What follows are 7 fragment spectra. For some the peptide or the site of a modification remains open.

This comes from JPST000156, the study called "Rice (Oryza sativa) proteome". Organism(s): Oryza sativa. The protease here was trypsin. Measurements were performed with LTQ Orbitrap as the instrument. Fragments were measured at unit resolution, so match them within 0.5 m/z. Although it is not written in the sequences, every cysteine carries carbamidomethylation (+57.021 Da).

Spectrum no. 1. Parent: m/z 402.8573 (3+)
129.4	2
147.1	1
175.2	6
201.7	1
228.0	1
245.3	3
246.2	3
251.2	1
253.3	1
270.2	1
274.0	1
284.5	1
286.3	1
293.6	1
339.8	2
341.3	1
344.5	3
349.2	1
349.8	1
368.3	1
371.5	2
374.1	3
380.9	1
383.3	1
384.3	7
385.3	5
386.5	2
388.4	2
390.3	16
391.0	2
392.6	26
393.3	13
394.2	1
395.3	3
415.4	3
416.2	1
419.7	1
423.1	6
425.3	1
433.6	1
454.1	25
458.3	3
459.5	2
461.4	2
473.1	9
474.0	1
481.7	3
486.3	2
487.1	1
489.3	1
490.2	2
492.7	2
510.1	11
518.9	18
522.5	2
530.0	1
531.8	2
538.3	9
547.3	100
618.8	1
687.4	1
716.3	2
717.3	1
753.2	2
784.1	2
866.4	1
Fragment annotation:
ion	m/z
y6(2+)	344.5
y7(2+)	392.6
y9(2+)	518.9
y10(2+)	547.3
b4	423.1
y10-H2O(2+)	538.3
b9-H2O(2+)	473.1
a4	395.3
y9-H2O(2+) or y9-NH3(2+)	510.1
Interpretation: LGDHPDACPPK [99%]
Molecular formula: C51H79N15O17S
Intensity explained: 54%

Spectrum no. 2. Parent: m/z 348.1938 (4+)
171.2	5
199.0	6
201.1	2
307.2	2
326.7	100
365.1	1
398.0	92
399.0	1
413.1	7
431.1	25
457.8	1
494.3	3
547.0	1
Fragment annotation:
ion	m/z
y8(3+)	326.7
y10(3+)	398.0
y11(3+)	431.1
b2	199.0
b4	413.1
a2	171.2
Interpretation: VVVDARHHMLGR [99%]
Molecular formula: C59H100N22O15S
Intensity explained: 96%

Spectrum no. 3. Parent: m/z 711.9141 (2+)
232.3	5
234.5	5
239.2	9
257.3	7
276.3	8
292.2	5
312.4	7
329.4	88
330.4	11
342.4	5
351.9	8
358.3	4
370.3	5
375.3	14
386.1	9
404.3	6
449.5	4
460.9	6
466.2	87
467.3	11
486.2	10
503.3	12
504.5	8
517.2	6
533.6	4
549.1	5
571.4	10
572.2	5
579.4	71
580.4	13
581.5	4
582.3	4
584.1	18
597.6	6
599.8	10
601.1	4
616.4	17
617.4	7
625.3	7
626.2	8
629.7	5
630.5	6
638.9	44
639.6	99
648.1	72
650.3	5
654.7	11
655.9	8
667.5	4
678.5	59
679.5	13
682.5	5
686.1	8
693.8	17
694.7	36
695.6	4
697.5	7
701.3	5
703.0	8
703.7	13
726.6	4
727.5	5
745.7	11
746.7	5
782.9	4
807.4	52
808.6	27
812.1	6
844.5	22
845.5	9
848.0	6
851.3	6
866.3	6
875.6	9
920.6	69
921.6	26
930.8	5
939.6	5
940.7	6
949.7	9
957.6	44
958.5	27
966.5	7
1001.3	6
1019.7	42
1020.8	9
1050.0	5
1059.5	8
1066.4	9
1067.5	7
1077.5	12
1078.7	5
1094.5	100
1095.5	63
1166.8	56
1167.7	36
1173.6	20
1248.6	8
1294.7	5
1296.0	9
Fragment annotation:
ion	m/z
y2	232.3
y3	329.4
y4	466.2
y5	579.4
y6	678.5
y7	807.4
y8	920.6
y8(2+)	460.9
y9	1019.7
y10	1166.8
y10(2+)	584.1
y11	1294.7
y11(2+)	648.1
b2	257.3
b4	503.3
b5	616.4
b7	844.5
b8	957.6
b9	1094.5
b2-H2O	239.2
b3-H2O	386.1
b4-NH3	486.2
b6-H2O	727.5
b8-H2O	939.6
b8-NH3	940.7
b10-H2O	1173.6
prec-H2O(2+)	703.0
y4 isotope	467.3
y5 isotope	580.4
b5 isotope	617.4
y6 isotope	679.5
y7 isotope	808.6
b7 isotope	845.5
y8 isotope	921.6
b8 isotope	958.5
y9 isotope	1020.8
b9 isotope	1095.5
y10 isotope	1167.7
Interpretation: KQFVLEVLHPGR [50%]; or KQFVLEVIHPGR [50%]
Mass alone cannot separate the I and L versions.

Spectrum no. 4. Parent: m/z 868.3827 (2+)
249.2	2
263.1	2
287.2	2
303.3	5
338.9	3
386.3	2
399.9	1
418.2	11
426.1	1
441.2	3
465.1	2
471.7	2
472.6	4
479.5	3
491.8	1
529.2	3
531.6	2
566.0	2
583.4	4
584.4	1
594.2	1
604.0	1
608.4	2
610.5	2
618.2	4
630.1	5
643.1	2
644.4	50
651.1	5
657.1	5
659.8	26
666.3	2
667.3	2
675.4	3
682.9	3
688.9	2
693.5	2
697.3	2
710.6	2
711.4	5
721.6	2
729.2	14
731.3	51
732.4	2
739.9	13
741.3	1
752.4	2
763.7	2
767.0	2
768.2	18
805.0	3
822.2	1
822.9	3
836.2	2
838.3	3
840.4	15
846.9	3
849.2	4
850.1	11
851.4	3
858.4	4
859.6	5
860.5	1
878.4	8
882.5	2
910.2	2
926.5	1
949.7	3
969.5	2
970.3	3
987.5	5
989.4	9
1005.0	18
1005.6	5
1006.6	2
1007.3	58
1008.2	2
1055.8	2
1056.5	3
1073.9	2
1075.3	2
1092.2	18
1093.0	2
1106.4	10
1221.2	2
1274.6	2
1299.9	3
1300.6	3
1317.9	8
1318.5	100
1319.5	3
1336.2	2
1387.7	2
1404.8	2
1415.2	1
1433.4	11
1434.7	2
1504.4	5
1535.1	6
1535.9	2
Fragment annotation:
ion	m/z
y3	303.3
y6	644.4
y7	731.3
y8	878.4
y9	1007.3
y10	1106.4
y12	1318.5
y12(2+)	659.8
y13(2+)	739.9
y14(2+)	768.2
b6	630.1
b7	729.2
b8	858.4
b10	1092.2
b13	1433.4
b14	1504.4
y5-H2O	529.2
y9-H2O	989.4
b7-H2O	711.4
b8-H2O	840.4
y4 or b4	418.2
y7 isotope	732.4
y9 isotope	1008.2
y12 isotope	1319.5
Interpretation: SLGCPDVEFSPEDAGR [99%]
Molecular formula: C72H110N20O28S
Intensity explained: 68%

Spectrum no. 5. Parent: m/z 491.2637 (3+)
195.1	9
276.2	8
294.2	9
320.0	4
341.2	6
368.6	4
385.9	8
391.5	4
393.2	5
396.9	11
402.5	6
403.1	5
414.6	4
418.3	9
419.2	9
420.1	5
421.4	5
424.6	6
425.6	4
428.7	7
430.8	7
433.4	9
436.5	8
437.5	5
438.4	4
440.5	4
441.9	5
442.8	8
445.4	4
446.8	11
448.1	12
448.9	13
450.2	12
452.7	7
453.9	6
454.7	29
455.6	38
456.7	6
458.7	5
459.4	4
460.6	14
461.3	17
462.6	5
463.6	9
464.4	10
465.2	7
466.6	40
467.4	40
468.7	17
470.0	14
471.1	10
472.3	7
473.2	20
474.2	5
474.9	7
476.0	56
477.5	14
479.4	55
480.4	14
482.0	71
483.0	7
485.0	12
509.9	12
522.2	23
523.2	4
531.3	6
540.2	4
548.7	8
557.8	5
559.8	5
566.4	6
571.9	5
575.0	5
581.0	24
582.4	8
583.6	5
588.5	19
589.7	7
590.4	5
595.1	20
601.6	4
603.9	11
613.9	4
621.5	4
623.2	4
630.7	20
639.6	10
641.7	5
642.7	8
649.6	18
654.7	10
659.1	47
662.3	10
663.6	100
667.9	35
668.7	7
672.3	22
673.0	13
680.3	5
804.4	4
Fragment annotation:
ion	m/z
y3	341.2
y8(2+)	476.0
y11(2+)	639.6
y12(2+)	667.9
b2	195.1
b3	294.2
b4	393.2
b5	522.2
b9(2+)	509.9
b11(2+)	595.1
b12(2+)	663.6
b5 isotope	523.2
Interpretation: HGVVENRPELGHK [99%]
Molecular formula: C63H102N22O19
Intensity explained: 22%

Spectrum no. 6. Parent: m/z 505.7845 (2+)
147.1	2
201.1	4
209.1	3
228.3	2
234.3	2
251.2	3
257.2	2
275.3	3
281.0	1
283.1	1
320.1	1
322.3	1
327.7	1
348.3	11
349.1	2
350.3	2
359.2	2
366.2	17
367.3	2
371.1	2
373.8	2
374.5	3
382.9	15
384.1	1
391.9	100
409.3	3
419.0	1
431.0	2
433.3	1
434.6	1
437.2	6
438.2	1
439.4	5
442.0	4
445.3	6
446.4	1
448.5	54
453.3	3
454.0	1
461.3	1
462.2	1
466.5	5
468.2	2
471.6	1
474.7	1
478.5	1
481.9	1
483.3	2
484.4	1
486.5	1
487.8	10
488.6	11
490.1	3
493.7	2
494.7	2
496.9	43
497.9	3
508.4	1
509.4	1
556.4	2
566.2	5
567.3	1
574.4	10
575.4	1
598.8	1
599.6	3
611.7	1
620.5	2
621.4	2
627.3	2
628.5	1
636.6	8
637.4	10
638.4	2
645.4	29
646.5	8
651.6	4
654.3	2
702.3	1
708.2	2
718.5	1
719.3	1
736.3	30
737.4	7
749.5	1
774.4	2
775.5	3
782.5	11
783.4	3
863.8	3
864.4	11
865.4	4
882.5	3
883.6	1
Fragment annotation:
ion	m/z
y1	147.1
y2	275.3
y4	445.3
y5	574.4
y6	645.4
y7	782.5
y7(2+)	391.9
y8(2+)	448.5
b3	366.2
b4	437.2
b5	566.2
b6	637.4
b7	736.3
b8	864.4
y2-H2O	257.2
y6-H2O	627.3
y7-H2O(2+)	382.9
b3-H2O	348.3
a2	201.1
prec-H2O(2+)	496.9
b3 isotope	367.3
b4 isotope	438.2
y4 isotope	446.4
b5 isotope	567.3
y5 isotope	575.4
y6-H2O isotope	628.5
b6 isotope	638.4
y6 isotope	646.5
b7 isotope	737.4
y7 isotope	783.4
b8 isotope	865.4
Interpretation: DIHAEAVKK [99%]
Molecular formula: C44H75N13O14
Intensity explained: 73%

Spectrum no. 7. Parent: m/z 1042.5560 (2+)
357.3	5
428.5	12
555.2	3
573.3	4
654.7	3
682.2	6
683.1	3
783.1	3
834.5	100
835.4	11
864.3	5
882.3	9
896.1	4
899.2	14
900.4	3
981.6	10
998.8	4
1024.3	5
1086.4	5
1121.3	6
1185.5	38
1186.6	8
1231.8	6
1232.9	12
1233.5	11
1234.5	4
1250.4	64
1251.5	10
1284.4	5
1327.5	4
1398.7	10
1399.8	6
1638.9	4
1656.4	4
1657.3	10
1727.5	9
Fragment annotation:
ion	m/z
y3	357.3
y8	834.5
y9	981.6
y11	1185.5
y13	1398.7
b8	899.2
b11	1250.4
b16	1727.5
b5-H2O	555.2
b7-NH3	783.1
b8-NH3	882.3
b10-NH3	1086.4
b11-NH3	1233.5
y8 isotope	835.4
b8 isotope	900.4
y11 isotope	1186.6
b11-NH3 isotope	1234.5
b11 isotope	1251.5
y13 isotope	1399.8
Interpretation: AEDEQLNVFGFPPLVAPIK [90%]
Molecular formula: C98H150N22O28
Intensity explained: 77%